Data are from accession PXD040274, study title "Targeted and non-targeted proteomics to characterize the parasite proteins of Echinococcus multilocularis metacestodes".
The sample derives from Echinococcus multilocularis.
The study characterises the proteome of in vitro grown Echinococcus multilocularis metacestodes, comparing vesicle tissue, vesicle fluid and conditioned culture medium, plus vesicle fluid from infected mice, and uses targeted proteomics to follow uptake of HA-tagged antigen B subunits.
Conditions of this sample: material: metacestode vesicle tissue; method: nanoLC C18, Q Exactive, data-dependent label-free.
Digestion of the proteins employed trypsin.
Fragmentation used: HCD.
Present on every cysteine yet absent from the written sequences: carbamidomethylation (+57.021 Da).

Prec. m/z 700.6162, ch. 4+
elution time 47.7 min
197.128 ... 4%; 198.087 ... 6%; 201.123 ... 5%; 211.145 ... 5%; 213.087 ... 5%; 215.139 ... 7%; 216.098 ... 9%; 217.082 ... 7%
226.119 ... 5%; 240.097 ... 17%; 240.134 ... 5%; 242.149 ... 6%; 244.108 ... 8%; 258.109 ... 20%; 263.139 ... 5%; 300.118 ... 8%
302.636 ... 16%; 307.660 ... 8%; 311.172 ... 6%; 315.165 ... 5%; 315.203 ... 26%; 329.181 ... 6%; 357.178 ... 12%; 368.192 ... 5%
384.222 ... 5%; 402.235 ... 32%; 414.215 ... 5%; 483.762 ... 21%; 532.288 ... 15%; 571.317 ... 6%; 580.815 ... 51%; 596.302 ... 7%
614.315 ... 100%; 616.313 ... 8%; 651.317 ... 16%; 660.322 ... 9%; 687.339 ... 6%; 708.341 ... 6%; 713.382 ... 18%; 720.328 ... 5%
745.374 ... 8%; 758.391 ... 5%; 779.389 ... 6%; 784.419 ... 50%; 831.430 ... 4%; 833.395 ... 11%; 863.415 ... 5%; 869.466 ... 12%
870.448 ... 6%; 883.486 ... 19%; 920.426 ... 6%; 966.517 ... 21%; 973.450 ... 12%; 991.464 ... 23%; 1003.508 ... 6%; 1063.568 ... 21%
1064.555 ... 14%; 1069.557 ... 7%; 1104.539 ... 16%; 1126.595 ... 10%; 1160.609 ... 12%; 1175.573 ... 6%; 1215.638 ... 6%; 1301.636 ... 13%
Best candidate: SAYFNHLSAIAGSVAALGWVAVPDSPAK
Confidence: 99%
Mods: none
Chemical formula: C129H195N33O37
Monoisotopic mass: 2798.4392 Da
Precursor mass error: -1.2 ppm
Share of listed intensity explained: 57%
Protein: Adenylyl cyclase-associated protein (EmuJ_000897100, A0A068YG57)
Species: Echinococcus multilocularis
Precursor neutral mass: 2798.436 Da
Order taken from the database: S1-L7, G12-S13, V14-A15, A16-L17, P23-D24, P26-K28
Peak annotations:
197.128	int(VP)
198.087	int(AGS-H2O)
201.123	y2-NH3
213.087	int(PD)
216.098	int(AGS)
242.149	int(IAG)
244.108	int(GW)
300.118	int(PDS)
307.660	y6++
315.165	int(AGSV)
315.203	y3
329.181	int(IAGS)
384.222	y4-H2O
402.235	y4
414.215	int(GWVA)
596.302	y6-H2O
614.315	y6
651.317	b13-H2O++
660.322	b13++
713.382	y7
745.374	b15++
784.419	y8
833.395	b7
883.486	y9
920.426	b8
973.450	b9-H2O
991.464	b9
1069.557	y10
1104.539	b10
1126.595	y11
1175.573	b11
1301.636	b13-H2O